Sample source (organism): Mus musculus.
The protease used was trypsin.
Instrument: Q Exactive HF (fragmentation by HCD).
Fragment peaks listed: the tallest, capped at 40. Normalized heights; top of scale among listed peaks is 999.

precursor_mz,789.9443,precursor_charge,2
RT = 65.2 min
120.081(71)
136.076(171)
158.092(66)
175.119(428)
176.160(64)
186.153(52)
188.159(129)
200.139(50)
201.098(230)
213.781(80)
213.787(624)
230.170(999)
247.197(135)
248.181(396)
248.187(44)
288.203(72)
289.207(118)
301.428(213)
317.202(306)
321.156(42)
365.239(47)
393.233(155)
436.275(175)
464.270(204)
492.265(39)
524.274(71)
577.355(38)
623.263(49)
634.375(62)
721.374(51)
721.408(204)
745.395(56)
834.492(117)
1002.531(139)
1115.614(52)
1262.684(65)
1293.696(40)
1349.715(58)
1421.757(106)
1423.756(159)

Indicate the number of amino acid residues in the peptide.
It has 12 residues.

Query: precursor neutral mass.
Evaluating 2 × (m/z − 1.00728) gives 1577.874 Da.

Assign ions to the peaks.
  175.119 y1 +R
  288.203 y2 +I
  745.395 y6
  1002.531 y9 +GSI
  1115.614 y10 +L
  1262.684 y11 +F
  317.202 b1 +[TMT6plex]-S
  464.270 b2 +F
  577.355 b3 +L
  634.375 b4 +G
  721.408 b5 +S
  834.492 b6 +I
  158.092 y1-NH3
  289.207 a1
  436.275 a2
  120.081 imm. F
  230.170 cleaved tag

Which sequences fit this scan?
[TMT6plex]-SFLGSISQQNIR (0.99)

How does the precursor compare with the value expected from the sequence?
That is an error of +0.8 ppm, since the calculated m/z is 789.9437.

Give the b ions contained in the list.
b1, b2, b3, b4, b5 and b6.

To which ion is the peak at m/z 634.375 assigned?
The peak at m/z 634.375 is the ion b4, which here means the first 4 residues (SFLG), charge 1+.